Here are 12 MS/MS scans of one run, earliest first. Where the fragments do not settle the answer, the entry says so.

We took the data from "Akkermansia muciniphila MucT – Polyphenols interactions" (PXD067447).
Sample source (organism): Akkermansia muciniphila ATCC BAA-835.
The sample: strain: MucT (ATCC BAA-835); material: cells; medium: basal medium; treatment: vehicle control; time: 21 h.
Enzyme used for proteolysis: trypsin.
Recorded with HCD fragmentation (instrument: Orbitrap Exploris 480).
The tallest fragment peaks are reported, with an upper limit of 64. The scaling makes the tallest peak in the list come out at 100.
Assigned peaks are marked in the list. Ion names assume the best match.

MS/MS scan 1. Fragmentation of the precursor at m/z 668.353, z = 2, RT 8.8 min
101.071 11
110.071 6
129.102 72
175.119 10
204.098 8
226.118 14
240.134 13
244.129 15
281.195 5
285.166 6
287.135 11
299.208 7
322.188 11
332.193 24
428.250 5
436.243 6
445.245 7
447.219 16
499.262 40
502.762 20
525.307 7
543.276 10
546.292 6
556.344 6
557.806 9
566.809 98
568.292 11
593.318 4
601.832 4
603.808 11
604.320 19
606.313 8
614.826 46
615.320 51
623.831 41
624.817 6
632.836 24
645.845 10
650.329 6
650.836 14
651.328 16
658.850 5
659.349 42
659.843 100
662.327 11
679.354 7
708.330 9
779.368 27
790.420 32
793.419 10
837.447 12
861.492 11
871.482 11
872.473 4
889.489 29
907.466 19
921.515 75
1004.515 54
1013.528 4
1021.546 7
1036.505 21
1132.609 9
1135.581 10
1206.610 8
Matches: unknown
Seems to contain ions of: KAVEKAQEEFR (2+, m/z 667.86): y1 = 175.119, b3 = 299.208, y2 = 322.188, b4 = 428.250, b5 = 556.344, y5 = 708.330, y6 = 779.368, y7 = 907.466, b9 = 1013.528, y8 = 1036.505, y9 = 1135.581, y10 = 1206.610

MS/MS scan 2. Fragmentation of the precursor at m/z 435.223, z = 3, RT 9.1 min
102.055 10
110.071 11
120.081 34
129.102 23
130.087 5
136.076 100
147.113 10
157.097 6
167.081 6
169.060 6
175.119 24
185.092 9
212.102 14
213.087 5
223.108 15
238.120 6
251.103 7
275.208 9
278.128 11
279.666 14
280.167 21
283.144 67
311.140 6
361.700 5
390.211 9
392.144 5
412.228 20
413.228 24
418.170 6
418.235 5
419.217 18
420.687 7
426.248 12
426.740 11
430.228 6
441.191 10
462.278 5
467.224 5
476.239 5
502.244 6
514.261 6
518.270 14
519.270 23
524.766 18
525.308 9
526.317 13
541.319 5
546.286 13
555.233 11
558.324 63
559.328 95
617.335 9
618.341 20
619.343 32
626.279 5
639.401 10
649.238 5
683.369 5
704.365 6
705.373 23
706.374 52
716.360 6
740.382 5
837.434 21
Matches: unidentified

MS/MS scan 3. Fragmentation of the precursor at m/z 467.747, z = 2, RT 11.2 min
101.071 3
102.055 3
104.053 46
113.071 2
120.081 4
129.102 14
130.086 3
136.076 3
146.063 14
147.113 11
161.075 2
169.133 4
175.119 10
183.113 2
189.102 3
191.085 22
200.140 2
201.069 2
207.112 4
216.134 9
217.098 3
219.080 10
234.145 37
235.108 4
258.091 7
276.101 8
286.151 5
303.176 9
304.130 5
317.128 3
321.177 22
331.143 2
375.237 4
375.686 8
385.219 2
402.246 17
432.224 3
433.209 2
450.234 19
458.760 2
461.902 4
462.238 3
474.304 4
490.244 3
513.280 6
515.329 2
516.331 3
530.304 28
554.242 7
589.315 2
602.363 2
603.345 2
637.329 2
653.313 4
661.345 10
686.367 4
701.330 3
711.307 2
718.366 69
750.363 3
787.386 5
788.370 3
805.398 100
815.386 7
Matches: no confident match
Seems to contain ions of: MSGMQVQR (2+, m/z 468.72): y1 = 175.119, b2 = 219.080, b3 = 276.101, y2 = 303.176, y3 = 402.246, y4 = 530.304, y5 = 661.345, y6 = 718.366, y7 = 805.398

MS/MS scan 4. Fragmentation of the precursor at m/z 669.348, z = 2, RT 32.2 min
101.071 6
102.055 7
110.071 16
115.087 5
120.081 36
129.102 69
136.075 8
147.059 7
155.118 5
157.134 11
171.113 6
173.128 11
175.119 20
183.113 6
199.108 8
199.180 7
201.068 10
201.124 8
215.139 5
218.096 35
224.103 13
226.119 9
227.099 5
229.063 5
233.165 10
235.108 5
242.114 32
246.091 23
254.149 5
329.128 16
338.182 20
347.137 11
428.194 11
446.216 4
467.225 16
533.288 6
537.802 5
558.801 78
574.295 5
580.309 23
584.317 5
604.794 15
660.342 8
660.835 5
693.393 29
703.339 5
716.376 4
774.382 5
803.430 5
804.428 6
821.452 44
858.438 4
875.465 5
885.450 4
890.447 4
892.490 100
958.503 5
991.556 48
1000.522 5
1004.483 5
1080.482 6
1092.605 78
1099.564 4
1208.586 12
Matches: unidentified

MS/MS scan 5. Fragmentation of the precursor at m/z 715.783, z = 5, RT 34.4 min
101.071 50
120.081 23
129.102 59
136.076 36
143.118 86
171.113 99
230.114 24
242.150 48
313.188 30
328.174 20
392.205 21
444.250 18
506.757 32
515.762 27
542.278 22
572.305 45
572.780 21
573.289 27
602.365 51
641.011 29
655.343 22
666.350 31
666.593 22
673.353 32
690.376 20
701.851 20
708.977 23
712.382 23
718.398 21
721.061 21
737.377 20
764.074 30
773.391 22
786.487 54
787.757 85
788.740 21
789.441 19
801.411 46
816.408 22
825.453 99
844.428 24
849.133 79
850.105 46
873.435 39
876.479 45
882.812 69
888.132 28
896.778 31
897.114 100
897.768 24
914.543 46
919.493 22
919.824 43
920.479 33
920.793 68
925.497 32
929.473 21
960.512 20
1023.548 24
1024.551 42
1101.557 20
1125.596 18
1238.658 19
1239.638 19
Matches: no peptide assigned
Seems to contain ions of: VAAAVETSDKEAAAAAYNTFSSAVDKAAK (4+, m/z 715.11): b2 = 171.113, b3 = 242.150, b4 = 313.188, y8 = 789.441, y9 = 876.479, y10 = 1023.548

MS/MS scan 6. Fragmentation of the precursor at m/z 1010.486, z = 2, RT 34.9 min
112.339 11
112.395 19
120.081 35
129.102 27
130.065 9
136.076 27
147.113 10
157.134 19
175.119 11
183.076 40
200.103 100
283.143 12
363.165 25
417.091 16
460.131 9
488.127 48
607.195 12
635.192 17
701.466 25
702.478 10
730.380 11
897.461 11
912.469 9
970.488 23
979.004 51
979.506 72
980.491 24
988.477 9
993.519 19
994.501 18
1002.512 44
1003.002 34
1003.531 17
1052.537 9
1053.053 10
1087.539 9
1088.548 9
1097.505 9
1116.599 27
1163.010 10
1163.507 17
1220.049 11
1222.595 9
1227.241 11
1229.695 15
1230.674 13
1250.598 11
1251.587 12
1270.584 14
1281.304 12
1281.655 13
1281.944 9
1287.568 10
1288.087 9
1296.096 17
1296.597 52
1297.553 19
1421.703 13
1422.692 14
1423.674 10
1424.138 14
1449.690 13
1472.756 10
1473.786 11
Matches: unidentified

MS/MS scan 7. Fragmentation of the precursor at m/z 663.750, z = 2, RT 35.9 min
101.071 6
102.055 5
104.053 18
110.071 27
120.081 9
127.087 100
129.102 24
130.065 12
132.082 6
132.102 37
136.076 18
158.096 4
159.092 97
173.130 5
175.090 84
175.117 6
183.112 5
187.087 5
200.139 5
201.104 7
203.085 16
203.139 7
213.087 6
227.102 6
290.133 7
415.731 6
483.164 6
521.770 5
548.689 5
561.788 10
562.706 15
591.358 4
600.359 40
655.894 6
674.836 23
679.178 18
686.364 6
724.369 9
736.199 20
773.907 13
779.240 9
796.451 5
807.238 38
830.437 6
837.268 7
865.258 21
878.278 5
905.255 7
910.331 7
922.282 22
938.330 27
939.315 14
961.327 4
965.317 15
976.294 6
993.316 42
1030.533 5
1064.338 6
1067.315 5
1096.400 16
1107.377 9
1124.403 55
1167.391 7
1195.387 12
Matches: no reliable match

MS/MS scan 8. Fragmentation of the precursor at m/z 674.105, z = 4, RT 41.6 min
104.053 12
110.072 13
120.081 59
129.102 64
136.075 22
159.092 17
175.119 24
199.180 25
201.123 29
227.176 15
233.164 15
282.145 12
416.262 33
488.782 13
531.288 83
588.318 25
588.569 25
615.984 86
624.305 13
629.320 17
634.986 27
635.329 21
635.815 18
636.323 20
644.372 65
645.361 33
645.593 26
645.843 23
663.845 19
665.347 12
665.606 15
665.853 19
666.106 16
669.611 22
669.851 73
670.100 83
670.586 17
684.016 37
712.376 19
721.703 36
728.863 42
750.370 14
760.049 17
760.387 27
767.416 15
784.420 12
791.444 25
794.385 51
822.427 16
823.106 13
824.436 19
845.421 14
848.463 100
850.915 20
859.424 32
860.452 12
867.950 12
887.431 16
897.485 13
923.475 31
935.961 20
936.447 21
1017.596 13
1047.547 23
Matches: unassigned

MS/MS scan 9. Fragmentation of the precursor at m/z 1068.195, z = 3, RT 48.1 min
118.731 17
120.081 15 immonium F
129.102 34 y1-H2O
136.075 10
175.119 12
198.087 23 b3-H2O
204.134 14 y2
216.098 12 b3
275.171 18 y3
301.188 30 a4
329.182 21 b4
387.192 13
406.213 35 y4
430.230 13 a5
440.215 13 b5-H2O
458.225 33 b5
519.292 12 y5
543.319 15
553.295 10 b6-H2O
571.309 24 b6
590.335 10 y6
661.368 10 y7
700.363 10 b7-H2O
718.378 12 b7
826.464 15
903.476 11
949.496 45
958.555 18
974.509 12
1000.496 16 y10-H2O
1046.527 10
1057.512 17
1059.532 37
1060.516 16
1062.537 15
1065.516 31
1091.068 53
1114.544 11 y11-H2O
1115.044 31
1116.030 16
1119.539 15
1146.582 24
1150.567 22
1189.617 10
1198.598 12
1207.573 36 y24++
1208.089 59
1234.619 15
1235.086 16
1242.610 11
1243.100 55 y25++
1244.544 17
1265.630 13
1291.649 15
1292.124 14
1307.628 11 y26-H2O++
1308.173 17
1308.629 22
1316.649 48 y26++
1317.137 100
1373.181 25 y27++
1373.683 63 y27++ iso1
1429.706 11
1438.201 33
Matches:
#1 ASGLELFAGAVM(ox)NGGGLK(ac)DHSNDELAAIMAGK	fairly confident, 90%
Mods: oxidation on M12 and acetylation on K18; Share of listed intensity explained: 43%; Order taken from the database: A1-G3, G9-L25, G31-K32

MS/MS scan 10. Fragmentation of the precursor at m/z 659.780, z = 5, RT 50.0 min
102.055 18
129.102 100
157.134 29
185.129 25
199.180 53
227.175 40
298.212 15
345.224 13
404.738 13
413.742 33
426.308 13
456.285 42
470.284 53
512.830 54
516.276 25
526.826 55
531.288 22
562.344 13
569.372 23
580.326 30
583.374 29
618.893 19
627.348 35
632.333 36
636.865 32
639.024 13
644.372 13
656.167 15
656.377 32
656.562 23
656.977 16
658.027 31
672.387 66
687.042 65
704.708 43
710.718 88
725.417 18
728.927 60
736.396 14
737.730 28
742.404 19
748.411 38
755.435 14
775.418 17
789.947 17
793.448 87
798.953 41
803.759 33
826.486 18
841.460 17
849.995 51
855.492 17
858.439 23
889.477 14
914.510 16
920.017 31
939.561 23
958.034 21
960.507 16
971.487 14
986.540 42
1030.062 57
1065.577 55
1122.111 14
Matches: unknown

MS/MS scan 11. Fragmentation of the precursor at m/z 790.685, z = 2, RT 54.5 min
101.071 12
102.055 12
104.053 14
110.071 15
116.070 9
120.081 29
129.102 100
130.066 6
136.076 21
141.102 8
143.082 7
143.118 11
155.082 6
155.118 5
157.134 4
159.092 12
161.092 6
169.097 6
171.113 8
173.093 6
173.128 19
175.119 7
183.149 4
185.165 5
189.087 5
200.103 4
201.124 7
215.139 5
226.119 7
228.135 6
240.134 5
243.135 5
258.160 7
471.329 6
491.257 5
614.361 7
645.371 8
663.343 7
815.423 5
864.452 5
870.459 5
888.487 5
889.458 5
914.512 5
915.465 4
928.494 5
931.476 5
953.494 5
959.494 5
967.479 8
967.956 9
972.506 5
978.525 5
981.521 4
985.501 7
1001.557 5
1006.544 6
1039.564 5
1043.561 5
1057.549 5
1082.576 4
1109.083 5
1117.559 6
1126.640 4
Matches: none found

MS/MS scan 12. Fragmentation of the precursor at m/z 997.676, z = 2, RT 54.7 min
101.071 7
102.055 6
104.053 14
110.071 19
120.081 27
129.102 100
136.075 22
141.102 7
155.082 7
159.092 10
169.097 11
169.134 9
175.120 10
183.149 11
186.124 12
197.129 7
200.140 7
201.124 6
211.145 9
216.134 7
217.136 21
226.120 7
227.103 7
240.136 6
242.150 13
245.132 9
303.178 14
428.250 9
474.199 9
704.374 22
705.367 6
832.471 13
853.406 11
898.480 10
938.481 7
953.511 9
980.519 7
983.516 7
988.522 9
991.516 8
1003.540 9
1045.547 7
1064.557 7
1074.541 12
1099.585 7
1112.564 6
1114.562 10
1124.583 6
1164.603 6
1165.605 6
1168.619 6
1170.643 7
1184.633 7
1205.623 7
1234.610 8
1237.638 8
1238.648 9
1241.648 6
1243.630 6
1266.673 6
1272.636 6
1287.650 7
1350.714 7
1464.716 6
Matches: none found